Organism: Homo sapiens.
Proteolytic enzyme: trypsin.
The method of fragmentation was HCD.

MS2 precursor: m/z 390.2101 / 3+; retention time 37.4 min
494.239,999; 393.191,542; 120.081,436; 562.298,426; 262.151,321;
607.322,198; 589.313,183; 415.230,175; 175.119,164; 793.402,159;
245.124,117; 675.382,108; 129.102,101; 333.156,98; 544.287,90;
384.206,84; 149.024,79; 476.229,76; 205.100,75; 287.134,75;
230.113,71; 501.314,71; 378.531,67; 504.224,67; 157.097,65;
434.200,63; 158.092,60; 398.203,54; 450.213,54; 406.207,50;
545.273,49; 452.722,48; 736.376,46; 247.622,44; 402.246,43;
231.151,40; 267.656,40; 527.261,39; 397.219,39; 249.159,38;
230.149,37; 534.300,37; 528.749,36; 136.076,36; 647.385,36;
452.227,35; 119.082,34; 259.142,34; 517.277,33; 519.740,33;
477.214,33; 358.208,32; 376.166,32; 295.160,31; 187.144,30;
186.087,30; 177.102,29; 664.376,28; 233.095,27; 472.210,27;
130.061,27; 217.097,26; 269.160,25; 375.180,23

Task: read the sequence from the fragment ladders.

With a charge of 3+, the precursor at m/z 390.2101 amounts to 1167.608 Da as a neutral molecule.

Series: y; read from: C-terminus; start: water plus a proton (19.018):
y1 175.119: +156.101 = R
y2 262.151: +87.032 = S
y3 393.191: +131.040 = M
y4 494.239: +101.048 = T
y5 607.322: +113.083 = L/I
Final y -> MH+: 561.29 = an open gap

b ladder, starting at 1.007 for a proton, read from the N-terminus:
b2 230.149: +229.142 = perhaps K + T (order unknown)
b3 358.208: +128.059 = Q
b4 415.230: +57.022 = G
b5 562.298: +147.068 = F
b6 675.382: +113.084 = L/I

The steps fix [229.142 Da]QGFLTMSR, where a mass stands for residues that they leave open. L is written for L/I.

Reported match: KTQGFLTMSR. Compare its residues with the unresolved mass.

KT accounts for the 229.142 gap (calc. 229.143).
Its calculated mass is 1167.607 Da, and the precursor gives 1167.608.

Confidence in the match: 0.99
Fragment matches:
175.119  y1+
262.151  y2+
393.191  y3+
494.239  y4+
247.622  y4++
607.322  y5+
406.207  y7++
230.149  b2+
358.208  b3+
415.230  b4+
562.298  b5+
675.382  b6+
158.092  y1-NH3+
245.124  y2-NH3+
375.180  y3-H2O+
376.166  y3-NH3+
476.229  y4-H2O+
477.214  y4-NH3+
589.313  y5-H2O+
295.160  y5-H2O++
736.376  y6-H2O+
793.402  y7-H2O+
397.219  b4-H2O+
398.203  b4-NH3+
544.287  b5-H2O+
545.273  b5-NH3+
534.300  a5+
647.385  a6+
384.206  precursor-H2O+++
186.087  int QG
205.100  int TM-CO
230.113  int TQ
233.095  int TM
287.134  int TQG
333.156  int QGF
434.200  int TQGF
120.081  Imm-F